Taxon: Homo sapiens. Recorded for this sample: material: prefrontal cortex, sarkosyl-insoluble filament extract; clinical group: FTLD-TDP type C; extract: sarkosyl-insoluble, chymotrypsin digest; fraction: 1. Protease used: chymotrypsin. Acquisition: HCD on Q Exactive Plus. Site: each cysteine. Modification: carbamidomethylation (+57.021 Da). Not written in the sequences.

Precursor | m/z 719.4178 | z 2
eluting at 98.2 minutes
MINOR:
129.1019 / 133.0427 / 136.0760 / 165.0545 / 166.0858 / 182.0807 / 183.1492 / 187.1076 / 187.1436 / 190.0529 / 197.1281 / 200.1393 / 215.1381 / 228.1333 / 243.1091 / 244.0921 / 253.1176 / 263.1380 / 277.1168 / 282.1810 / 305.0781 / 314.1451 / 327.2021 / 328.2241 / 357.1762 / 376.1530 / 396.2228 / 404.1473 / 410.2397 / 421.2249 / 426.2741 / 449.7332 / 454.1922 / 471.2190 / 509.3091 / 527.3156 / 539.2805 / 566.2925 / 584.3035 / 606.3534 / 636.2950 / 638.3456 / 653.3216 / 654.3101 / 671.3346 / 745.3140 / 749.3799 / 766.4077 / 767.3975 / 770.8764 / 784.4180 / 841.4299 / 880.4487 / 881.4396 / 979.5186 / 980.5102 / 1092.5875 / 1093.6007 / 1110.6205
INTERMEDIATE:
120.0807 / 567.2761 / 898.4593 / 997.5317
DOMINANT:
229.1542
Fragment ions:
- 229.1542: y2 +PL
- 328.2241: y3 +V
- 228.1333: b2 +QV
- 357.1762: b3 +E
- 471.2190: b4 +N
- 584.3035: b5 +I
- 671.3346: b6 +S
- 784.4180: b7 +I
- 841.4299: b8 +G
- 898.4593: b9 +G
- 997.5317: b10 +V
- 1110.6205: b11 +L
- 454.1922: b4-NH3
- 566.2925: b5-H2O
- 567.2761: b5-NH3
- 653.3216: b6-H2O
- 654.3101: b6-NH3
- 766.4077: b7-H2O
- 767.3975: b7-NH3
- 880.4487: b9-H2O
- 881.4396: b9-NH3
- 979.5186: b10-H2O
- 980.5102: b10-NH3
- 200.1393: a2
- 197.1281: int(VP)
- 244.0921: int(EN)
- 327.2021: int(IGGV)
Likeliest peptide: QVENISIGGVLVPL
Confidence: confident
Elemental formula: C65H112N16O20; Error: -2.0 ppm; Intensity explained: 68%; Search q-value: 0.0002; Source protein: CB1 cannabinoid receptor-interacting protein 1 (CNRIP1, Q96F85); Position in protein: 58-71; Measured neutral mass: 1436.821 Da; Order not fixed by the main ion series: Q1-V2, P13-L14